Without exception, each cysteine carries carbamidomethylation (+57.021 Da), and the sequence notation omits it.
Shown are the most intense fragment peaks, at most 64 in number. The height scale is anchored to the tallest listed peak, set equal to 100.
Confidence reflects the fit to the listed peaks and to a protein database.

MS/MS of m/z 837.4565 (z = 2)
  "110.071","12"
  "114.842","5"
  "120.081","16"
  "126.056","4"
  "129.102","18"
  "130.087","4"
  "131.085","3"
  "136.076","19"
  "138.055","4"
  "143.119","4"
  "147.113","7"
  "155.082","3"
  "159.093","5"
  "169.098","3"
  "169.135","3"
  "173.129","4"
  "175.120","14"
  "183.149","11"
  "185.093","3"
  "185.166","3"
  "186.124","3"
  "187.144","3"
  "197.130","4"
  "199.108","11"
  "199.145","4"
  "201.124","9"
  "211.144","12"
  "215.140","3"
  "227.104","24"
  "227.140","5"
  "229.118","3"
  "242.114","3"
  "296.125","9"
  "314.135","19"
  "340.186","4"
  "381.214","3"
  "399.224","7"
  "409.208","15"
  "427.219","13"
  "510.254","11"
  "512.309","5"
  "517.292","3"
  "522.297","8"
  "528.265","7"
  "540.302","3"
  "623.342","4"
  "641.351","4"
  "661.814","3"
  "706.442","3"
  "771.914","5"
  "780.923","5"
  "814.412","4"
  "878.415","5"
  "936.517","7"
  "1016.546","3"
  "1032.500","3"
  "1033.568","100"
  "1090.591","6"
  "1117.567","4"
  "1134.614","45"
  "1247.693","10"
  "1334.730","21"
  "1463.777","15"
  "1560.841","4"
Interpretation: IPESITPGTTFLIER
Reliability: 0.99
Chemical formula: C76H124N18O24
Monoisotopic mass: 1672.9036 Da
Precursor mass error: -3.1 ppm
Order not fixed by the main ion series: G8-E14
Assigned peaks: Imm-F at 120.08, int(PG) at 155.08, int(SI-28) at 173.13, y1 at 175.12, a2 at 183.15, int(IT-28) at 187.14, int(IT-18) at 197.13, int(TP) at 199.11, int(SI) at 201.12, b2 at 211.14, int(IT) at 215.14, int(PE) at 227.10, int(PES-18) at 296.13, int(PES) at 314.14, b3 at 340.19, a4 at 399.22, b4-18 at 409.21, b4 at 427.22, a5 at 512.31, y9^2 at 517.29, b5-18 at 522.30, int(PESIT) at 528.27, b5 at 540.30, b6-18 at 623.34, b6 at 641.35, y14-18^2 at 771.91, y14^2 at 780.92, y8 at 936.52, y9-17 at 1016.55, y9 at 1033.57, y10 at 1134.61, y11 at 1247.69, y12 at 1334.73, y13 at 1463.78, y14 at 1560.84

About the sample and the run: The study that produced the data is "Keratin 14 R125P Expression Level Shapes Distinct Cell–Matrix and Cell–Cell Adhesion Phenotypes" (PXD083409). The biological source of the sample is Homo sapiens. Sample details: material: integrin adhesion complexes from keratinocytes; time: 72 h culture; extract: DTBP-crosslinked integrin adhesion complex isolation, in-gel trypsin digestion. Enzyme: trypsin. MS instrument: Q Exactive HF.